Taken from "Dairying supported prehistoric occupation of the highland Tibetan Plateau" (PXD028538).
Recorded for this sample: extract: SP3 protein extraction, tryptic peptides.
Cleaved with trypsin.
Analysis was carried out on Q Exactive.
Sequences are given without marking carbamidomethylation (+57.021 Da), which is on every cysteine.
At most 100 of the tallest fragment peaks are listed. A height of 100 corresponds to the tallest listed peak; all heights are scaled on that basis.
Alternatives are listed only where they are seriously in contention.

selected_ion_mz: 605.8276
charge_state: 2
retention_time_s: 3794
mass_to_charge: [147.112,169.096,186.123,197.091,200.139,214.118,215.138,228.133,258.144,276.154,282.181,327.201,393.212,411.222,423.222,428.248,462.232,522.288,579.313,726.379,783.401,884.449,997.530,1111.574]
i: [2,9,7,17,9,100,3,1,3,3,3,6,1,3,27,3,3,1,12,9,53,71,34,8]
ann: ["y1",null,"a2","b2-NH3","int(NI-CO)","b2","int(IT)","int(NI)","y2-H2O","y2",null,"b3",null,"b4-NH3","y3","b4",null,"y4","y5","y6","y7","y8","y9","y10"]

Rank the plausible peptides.
VNITGFGVFEK (0.99)